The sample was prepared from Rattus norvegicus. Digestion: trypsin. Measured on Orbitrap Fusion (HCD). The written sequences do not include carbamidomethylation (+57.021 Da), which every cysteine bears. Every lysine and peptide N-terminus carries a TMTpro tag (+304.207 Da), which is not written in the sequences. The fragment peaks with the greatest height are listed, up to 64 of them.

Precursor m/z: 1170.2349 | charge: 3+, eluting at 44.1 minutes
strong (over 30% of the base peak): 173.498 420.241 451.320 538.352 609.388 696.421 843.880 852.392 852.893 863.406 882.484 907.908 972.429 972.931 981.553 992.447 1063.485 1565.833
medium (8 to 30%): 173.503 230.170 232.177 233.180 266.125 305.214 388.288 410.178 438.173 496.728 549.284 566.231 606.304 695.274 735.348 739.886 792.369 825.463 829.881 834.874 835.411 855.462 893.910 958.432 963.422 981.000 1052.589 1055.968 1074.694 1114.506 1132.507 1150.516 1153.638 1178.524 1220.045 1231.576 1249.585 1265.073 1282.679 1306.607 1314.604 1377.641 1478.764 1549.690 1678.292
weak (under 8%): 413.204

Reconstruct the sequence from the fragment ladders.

Taking the precursor at m/z 1170.2349 with its charge of 3+, we get a neutral mass of 3507.683 Da.

y fragments, read from the C-terminus, starting with one water and one proton (19.018):
y1 451.320: +432.302 = K(+304.21)
y2 538.352: +87.032 = S
y3 609.388: +71.036 = A
y4 696.421: +87.033 = S
y5 825.463: +129.042 = E
y6 882.484: +57.021 = G
y7 981.553: +99.069 = V
y8 1052.589: +71.036 = A
y9 1153.638: +101.049 = T
y10 1282.679: +129.041 = E
y ion 1565.833: +283.154 = a gap that this step does not resolve
Subtract the last y ion from the whole peptide (MH+): 1942.86 = a gap that this step does not resolve

b ions read from the N-terminal end; the starting point is a proton (1.007):
b1 420.241: +419.234 = D with the terminal +304.21
b2 549.284: +129.043 = E
b3 606.304: +57.020 = G
b4 735.348: +129.044 = E
b5 792.369: +57.021 = G
b6 863.406: +71.037 = A
b7 992.447: +129.041 = E
b8 1063.485: +71.038 = A
b9 1150.516: +87.031 = S
b10 1249.585: +99.069 = V
b11 1306.607: +57.022 = G
b12 1377.641: +71.034 = A
b14 1549.690: +172.049 = a mass that would fit D + G

Joining the ladders at b 1549.690 and y 1565.833: 394.17 = a gap that this step does not resolve

Combined: DEGEGAEASVGA[gap 172.049][gap 394.17][gap 283.154]ETAVGESASK. These steps give only the mass of each gap.

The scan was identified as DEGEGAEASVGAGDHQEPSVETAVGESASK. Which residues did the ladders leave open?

- GD: calculated 172.048, observed 172.049
- HQE: calculated 394.160, observed 394.17
- PSV: calculated 283.153, observed 283.154
Whole peptide: calculated 3507.673 Da, measured 3507.683.

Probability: 99%
Matched peaks: 882.484 -> y6; 972.931 -> b17^2+ iso1; 420.241 -> b1; 972.429 -> b17^2+; 451.320 -> y1; 538.352 -> y2; 696.421 -> y4; 843.880 -> b15^2+; 907.908 -> b16^2+; 992.447 -> b7; 981.553 -> y7; 863.406 -> b6; 609.388 -> y3; 1565.833 -> y13; 1063.485 -> b8; 549.284 -> b2; 735.348 -> b4; 792.369 -> b5; 1150.516 -> b9; 1249.585 -> b10; 1052.589 -> y8; 1306.607 -> b11; 1178.524 -> b21^2+; 1153.638 -> y9; 305.214 -> cleaved tag; 1282.679 -> y10; 825.463 -> y5; 266.125 -> internal HQ; 1377.641 -> b12; 438.173 -> internal GDHQ; 1549.690 -> b14; 1231.576 -> b10-H2O; 1132.507 -> b9-H2O; 1055.968 -> b19-NH3^2+; 963.422 -> b17-H2O^2+; 606.304 -> b3; 1220.045 -> b22-H2O^2+; 835.411 -> a6; 834.874 -> b15-H2O^2+; 413.204 -> internal EPSV